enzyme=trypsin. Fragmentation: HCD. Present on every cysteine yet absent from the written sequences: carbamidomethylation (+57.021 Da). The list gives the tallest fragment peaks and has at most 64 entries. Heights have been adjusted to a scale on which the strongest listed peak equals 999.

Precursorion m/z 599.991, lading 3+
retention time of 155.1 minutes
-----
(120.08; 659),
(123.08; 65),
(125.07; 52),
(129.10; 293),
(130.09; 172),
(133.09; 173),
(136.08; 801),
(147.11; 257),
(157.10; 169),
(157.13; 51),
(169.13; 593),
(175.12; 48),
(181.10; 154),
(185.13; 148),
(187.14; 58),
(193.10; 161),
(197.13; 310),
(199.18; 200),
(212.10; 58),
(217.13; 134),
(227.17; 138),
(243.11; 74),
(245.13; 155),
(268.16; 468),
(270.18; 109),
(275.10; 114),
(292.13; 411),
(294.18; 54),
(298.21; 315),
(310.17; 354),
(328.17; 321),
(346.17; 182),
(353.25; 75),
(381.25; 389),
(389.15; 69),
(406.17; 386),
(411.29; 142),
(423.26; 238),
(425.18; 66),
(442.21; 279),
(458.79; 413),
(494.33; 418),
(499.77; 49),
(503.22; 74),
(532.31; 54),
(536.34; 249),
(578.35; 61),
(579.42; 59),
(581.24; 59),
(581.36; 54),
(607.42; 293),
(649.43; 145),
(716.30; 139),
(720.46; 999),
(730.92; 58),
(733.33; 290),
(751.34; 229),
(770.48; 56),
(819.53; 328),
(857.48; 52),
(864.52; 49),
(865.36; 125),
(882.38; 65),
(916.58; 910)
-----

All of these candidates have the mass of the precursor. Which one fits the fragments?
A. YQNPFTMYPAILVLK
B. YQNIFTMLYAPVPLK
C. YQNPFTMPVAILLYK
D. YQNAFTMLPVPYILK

C fits best. b and y ions matched: 8 for A, 3 for B, 14 for C and 5 for D.

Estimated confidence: 0.99
Fragment annotation:
m/z 147.11: y1 +K
m/z 310.17: y2 +Y
m/z 423.26: y3 +L
m/z 536.34: y4 +L
m/z 649.43: y5 +I
m/z 720.46: y6 +A
m/z 819.53: y7 +V
m/z 916.58: y8 +P
m/z 458.79: y8^2
m/z 292.13: b2 +YQ
m/z 406.17: b3 +N
m/z 503.22: b4 +P
m/z 751.34: b6 +FT
m/z 882.38: b7 +M
m/z 129.10: y1-H2O
m/z 130.09: y1-NH3
m/z 275.10: b2-NH3
m/z 389.15: b3-NH3
m/z 733.33: b6-H2O
m/z 157.13: internal AI-CO
m/z 169.13: internal PV-CO
m/z 185.13: internal AI
m/z 197.13: internal PV
m/z 199.18: internal IL-CO
m/z 212.10: internal NP
m/z 217.13: internal PF-CO
m/z 227.17: internal IL
m/z 243.11: internal QN
m/z 245.13: internal PF
m/z 268.16: internal PVA
m/z 298.21: internal AIL
m/z 328.17: internal MPV
m/z 346.17: internal PFT
m/z 381.25: internal PVAI
m/z 411.29: internal AILL
m/z 494.33: internal PVAIL
m/z 607.42: internal PVAILL
m/z 120.08: Imm-F
m/z 136.08: Imm-Y